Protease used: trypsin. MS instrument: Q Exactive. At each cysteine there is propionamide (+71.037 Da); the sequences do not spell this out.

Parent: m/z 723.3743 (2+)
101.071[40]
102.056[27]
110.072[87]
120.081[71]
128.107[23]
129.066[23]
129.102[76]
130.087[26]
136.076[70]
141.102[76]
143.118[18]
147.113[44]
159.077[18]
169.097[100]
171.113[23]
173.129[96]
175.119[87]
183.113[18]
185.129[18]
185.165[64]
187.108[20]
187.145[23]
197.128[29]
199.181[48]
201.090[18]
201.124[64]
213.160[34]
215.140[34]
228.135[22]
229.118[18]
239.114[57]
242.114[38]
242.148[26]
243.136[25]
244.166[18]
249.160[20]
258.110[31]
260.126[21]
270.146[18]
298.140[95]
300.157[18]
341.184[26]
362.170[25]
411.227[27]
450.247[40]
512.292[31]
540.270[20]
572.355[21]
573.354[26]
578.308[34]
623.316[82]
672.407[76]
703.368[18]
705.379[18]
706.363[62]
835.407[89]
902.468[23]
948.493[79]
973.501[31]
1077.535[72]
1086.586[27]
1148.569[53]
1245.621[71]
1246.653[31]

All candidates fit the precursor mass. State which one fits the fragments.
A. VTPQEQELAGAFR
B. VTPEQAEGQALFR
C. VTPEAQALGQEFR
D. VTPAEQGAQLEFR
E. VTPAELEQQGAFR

E, that is, VTPAELEQQGAFR. How many b and y ions does each candidate match? 6 for A, 5 for B, 6 for C, 7 for D and 11 for E.

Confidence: high, 99%
Identified fragments: 101.071 (imm. Q) | 102.056 (imm. E) | 120.081 (imm. F) | 173.129 (a2) | 175.119 (y1) | 183.113 (b2-H2O) | 201.124 (b2) | 270.146 (internal TPA) | 298.140 (internal PAE) | 411.227 (internal PAEL) | 450.247 (y4) | 540.270 (internal PAELE) | 578.308 (y5) | 623.316 (y11^2) | 706.363 (y6) | 835.407 (y7) | 948.493 (y8) | 1077.535 (y9) | 1148.569 (y10) | 1245.621 (y11)